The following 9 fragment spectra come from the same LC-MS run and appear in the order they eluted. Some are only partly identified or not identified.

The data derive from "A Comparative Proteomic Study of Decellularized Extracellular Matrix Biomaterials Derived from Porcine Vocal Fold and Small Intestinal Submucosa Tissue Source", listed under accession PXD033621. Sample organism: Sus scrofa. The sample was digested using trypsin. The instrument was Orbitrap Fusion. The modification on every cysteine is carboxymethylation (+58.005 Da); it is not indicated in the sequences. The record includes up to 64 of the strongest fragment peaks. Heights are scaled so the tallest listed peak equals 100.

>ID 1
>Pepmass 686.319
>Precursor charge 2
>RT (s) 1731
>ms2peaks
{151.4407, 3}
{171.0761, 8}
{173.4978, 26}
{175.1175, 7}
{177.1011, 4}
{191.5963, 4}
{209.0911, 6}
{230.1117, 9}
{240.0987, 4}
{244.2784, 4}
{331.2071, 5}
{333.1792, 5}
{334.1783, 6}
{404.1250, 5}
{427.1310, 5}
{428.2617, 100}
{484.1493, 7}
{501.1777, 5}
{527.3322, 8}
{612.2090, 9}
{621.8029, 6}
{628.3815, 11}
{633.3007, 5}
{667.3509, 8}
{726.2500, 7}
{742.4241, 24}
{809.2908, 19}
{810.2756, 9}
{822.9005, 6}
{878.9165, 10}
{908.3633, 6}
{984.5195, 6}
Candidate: EPCGGQNTVPGVR
Posterior probability: 99%
Matched peaks:
  175.1175 y1
  209.0911 b2-H2O
  331.2071 y3
  404.1250 internal-CGGQ
  427.1310 b4-H2O
  428.2617 y4
  484.1493 b5-H2O
  501.1777 internal-PCGGQ
  527.3322 y5
  612.2090 b6-H2O
  621.8029 y12^2+
  628.3815 y6
  726.2500 b7-H2O
  742.4241 y7
  984.5195 y10

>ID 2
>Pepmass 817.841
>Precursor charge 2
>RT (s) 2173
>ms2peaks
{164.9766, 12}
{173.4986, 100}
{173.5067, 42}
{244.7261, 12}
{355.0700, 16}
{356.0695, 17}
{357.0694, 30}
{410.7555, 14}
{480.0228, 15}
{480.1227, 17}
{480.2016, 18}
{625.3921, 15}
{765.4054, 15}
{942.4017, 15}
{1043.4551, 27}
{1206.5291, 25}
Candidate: GDAGQYTCYASNAAGK
Posterior probability: 60%
Matched peaks:
  942.4017 y9
  1043.4551 y10
  1206.5291 y11

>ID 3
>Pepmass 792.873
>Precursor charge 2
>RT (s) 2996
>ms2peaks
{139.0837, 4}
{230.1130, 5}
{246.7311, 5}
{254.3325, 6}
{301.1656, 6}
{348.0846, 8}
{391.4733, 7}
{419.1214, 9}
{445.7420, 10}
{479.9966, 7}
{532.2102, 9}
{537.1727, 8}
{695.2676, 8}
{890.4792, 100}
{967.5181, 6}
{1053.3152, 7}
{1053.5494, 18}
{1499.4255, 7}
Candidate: ACDALYPPGPPSNPK
Posterior probability: 90%
Matched peaks:
  348.0846 b3
  419.1214 b4
  445.7420 y9^2+
  532.2102 b5
  695.2676 b6
  890.4792 y9
  1053.5494 y10

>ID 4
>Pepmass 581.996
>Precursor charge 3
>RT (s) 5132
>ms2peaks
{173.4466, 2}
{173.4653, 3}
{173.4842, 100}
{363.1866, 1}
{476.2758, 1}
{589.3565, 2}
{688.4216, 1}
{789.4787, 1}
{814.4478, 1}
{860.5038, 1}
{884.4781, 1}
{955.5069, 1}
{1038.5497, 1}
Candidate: KLALEEEAATVLISEK
Posterior probability: 90%
Matched peaks:
  363.1866 y3
  476.2758 y4
  589.3565 y5
  688.4216 y6
  789.4787 y7
  860.5038 y8
  884.4781 b8
  955.5069 b9
  1038.5497 b10-H2O

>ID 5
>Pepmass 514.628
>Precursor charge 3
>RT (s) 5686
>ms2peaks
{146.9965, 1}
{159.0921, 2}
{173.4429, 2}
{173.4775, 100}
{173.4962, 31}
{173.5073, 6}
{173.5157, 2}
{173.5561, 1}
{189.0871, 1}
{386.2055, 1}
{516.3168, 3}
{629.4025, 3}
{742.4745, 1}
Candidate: LQETAAWLLLQQK
Posterior probability: 90%
Matched peaks:
  159.0921 imm(W)
  386.2055 y3-NH3
  516.3168 y4
  629.4025 y5
  742.4745 y6

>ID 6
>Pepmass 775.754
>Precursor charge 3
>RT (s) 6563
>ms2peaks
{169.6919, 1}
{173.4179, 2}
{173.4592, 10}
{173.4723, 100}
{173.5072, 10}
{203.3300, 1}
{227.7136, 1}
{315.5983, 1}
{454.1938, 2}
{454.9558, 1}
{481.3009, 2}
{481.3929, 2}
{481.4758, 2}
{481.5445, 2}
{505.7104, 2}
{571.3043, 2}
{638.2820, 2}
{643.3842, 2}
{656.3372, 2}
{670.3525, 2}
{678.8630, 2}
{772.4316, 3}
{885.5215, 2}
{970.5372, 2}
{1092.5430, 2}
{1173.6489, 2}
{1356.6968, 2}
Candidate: VTLPNYPAIPSDATLEIQNLR
Posterior probability: 60%
Matched peaks:
  643.3842 y5
  670.3525 b6-H2O
  678.8630 y12^2+
  772.4316 y6
  885.5215 y7
  1356.6968 y12

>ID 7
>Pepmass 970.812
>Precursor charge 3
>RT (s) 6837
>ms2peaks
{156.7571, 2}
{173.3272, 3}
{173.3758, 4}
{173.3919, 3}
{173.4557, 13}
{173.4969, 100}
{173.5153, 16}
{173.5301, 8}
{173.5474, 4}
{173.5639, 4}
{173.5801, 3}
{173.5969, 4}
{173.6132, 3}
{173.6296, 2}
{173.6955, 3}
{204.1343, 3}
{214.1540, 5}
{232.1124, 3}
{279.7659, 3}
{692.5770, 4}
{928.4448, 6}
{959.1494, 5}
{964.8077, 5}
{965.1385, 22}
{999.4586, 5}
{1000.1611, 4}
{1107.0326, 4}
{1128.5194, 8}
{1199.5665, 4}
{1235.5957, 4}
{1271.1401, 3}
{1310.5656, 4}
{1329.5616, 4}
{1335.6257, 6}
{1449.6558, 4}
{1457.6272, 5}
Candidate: QLEAEKLELQSALEEAEASLEHEEGK
Posterior probability: 60%
Matched peaks:
  204.1343 y2
  214.1540 a2
  928.4448 y8
  964.8077 prec-H2O^3+
  965.1385 prec-NH3^3+
  999.4586 y9
  1128.5194 y10
  1199.5665 y11
  1310.5656 y12-H2O
  1457.6272 y13

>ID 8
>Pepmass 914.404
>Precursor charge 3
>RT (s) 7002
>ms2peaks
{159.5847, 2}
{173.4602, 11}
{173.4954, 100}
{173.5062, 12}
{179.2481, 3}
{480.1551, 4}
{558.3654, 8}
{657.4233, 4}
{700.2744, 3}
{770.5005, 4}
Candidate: LEEEDEDQEDGESGCTFLVGLIQK
Posterior probability: 60%
Matched peaks:
  558.3654 y5
  657.4233 y6
  770.5005 y7

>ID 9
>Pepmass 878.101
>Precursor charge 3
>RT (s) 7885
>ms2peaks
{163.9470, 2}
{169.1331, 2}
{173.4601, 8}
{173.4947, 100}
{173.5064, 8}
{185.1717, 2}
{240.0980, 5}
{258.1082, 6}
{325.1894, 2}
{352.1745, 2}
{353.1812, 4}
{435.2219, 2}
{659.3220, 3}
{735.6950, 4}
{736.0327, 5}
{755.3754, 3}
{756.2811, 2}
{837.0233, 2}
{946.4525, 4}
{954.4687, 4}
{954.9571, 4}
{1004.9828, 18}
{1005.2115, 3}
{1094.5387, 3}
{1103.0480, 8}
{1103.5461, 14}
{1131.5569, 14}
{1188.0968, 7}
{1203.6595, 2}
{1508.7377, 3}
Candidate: EQLGPVTQEFWDNLEKETEALR
Posterior probability: 60%
Matched peaks:
  240.0980 b2-H2O
  258.1082 b2
  353.1812 b3-H2O
  954.4687 y15^2+
  1004.9828 y16^2+
  1094.5387 y18-NH3^2+
  1103.0480 y18^2+
  1103.5461 y18^2+ M+1
  1131.5569 y19^2+
  1188.0968 y20^2+